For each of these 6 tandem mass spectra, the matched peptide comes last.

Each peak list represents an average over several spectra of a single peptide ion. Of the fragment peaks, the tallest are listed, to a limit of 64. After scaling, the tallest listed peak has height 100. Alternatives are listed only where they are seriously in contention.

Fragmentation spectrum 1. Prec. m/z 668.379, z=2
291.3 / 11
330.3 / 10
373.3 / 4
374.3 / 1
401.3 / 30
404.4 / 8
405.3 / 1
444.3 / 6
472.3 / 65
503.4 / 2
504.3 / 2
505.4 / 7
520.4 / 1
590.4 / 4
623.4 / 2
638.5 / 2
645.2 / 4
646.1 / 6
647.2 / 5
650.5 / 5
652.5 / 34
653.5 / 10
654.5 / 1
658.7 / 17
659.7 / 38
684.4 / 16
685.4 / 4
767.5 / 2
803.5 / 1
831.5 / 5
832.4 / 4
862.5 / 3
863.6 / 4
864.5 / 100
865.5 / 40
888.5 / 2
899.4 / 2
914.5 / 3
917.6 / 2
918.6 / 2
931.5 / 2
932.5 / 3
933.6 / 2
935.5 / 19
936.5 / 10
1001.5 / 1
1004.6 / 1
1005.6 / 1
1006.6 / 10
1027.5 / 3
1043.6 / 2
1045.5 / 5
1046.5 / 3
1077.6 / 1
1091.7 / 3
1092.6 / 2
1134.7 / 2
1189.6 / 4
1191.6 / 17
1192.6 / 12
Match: [iTRAQ4plex]-GQAAPDFTLK[iTRAQ4plex], confident
Order taken from the database: G1-Q2
Peak identities: [(291.3, "y1+"), (330.3, "b2+"), (373.3, "a3+"), (401.3, "b3+"), (404.4, "y2+"), (405.3, "y2+ M+1"), (444.3, "a4+"), (472.3, "b4+"), (505.4, "y3+"), (652.5, "y4+"), (653.5, "y4+ M+1"), (659.7, "p-H2O++"), (684.4, "b6+"), (685.4, "b6+ M+1"), (767.5, "y5+"), (831.5, "b7+"), (864.5, "y6+"), (865.5, "y6+ M+1"), (914.5, "b8-H2O+"), (917.6, "y7-H2O+"), (932.5, "b8+"), (933.6, "b8+ M+1"), (935.5, "y7+"), (936.5, "y7+ M+1"), (1006.6, "y8+"), (1027.5, "b9-H2O+"), (1045.5, "b9+"), (1046.5, "b9+ M+1")]

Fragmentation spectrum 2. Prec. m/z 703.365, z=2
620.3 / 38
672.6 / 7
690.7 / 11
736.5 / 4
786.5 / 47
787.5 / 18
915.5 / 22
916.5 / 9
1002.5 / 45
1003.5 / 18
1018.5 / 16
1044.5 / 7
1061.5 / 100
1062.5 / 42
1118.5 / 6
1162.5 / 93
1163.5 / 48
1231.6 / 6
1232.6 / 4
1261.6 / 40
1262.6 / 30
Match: [iTRAQ4plex]-VC[Carbamidomethyl]SELNVDGLR, confident
Order taken from the database: L5-D8
Peak identities: [(620.3, "b4+"), (786.5, "y7+"), (787.5, "y7+ M+1"), (915.5, "y8+"), (916.5, "y8+ M+1"), (1002.5, "y9+"), (1003.5, "y9+ M+1"), (1044.5, "b8-NH3+"), (1061.5, "b8+"), (1062.5, "b8+ M+1"), (1118.5, "b9+"), (1162.5, "y10+"), (1163.5, "y10+ M+1"), (1231.6, "b10+"), (1232.6, "b10+ M+1")]

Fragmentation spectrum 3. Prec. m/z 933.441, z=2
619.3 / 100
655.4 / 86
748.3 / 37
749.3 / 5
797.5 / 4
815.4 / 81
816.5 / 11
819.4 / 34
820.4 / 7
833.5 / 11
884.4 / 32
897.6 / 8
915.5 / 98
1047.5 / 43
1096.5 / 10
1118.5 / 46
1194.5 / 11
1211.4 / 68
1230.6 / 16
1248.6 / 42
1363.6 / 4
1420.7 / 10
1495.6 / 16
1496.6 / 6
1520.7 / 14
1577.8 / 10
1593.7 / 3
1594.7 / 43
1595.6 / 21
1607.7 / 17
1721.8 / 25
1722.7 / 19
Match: [iTRAQ4plex]-NSTGDEAYNDNGLVPR, confident
Order taken from the database: T3-D5, N11-L13, P15-R16
Peak identities: [(619.3, "b5+"), (655.4, "y6+"), (748.3, "b6+"), (749.3, "b6+ M+1"), (819.4, "b7+"), (820.4, "b7+ M+1"), (884.4, "y8+"), (1047.5, "y9+"), (1096.5, "b9+"), (1118.5, "y10+"), (1194.5, "b10-NH3+"), (1211.4, "b10+"), (1230.6, "y11-NH3+"), (1495.6, "b13+"), (1496.6, "b13+ M+1"), (1520.7, "y14+"), (1577.8, "b14-NH3+"), (1594.7, "b14+"), (1595.6, "b14+ M+1"), (1607.7, "y15+")]

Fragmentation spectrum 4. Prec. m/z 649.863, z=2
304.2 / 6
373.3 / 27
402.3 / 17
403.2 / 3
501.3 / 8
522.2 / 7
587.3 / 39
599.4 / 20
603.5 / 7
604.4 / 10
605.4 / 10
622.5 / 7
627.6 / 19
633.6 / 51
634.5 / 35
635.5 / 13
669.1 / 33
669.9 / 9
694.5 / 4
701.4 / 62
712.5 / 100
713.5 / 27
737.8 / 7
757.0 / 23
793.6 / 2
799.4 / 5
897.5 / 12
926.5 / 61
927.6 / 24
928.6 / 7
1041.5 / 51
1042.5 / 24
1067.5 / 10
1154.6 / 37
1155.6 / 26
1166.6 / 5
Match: [iTRAQ4plex]-LDDVNPVGLGR, confident
Order taken from the database: D3-V4, G8-L9, G10-R11
Peak identities: [(373.3, "b2+"), (402.3, "y4+"), (403.2, "y4+ M+1"), (501.3, "y5+"), (587.3, "b4+"), (694.5, "y7-H2O+"), (701.4, "b5+"), (712.5, "y7+"), (713.5, "y7+ M+1"), (793.6, "y8-H2O+"), (897.5, "b7+"), (926.5, "y9+"), (927.6, "y9+ M+1"), (1041.5, "y10+"), (1042.5, "y10+ M+1"), (1067.5, "b9+")]

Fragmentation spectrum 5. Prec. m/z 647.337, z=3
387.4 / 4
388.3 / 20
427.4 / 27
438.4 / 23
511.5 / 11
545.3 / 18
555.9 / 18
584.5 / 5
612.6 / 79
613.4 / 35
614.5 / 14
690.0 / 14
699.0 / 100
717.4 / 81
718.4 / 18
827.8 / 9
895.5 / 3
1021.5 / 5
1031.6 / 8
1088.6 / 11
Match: [iTRAQ4plex]-AAVTDDIAEGHGDVGPK[iTRAQ4plex], fairly confident
Order taken from the database: A1-A2, V3-D6, A8-D13, V14-G15, P16-K17
Peak identities: [(388.3, "y2+"), (427.4, "y7++ or y3-H2O+"), (511.5, "y9-H2O++"), (555.9, "y10++"), (584.5, "b5-H2O+"), (612.6, "y11++"), (690.0, "b13-H2O++"), (699.0, "b13++"), (717.4, "b6+"), (718.4, "b6+ M+1"), (827.8, "y15++"), (1021.5, "y9-H2O+")]

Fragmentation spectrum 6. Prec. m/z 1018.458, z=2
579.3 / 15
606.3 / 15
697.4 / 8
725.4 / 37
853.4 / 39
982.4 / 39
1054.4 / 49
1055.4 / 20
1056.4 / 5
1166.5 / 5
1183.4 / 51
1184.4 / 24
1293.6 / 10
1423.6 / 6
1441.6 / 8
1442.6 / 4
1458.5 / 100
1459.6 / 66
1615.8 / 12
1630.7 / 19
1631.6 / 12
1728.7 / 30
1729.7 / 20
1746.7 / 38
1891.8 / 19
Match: [iTRAQ4plex]-YNGVFQEC[Carbamidomethyl]C[Carbamidomethyl]QAEDK[iTRAQ4plex], confident
Order taken from the database: N2-V4, C8-Q10, A11-E12, D13-K14
Peak identities: [(606.3, "y4+"), (697.4, "a5+"), (725.4, "b5+"), (853.4, "b6+"), (982.4, "b7+"), (1054.4, "y7+"), (1055.4, "y7+ M+1"), (1166.5, "y8-NH3+"), (1183.4, "y8+"), (1184.4, "y8+ M+1"), (1293.6, "y9-H2O+"), (1441.6, "y10-NH3+"), (1442.6, "y10-NH3+ M+1"), (1458.5, "y10+"), (1459.6, "y10+ M+1"), (1630.7, "b12+"), (1631.6, "b12+ M+1"), (1728.7, "y13+"), (1729.7, "y13+ M+1")]

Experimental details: Species: Arabidopsis thaliana. Fragmented by CID. The fragment scans are low resolution (about ±0.5 m/z).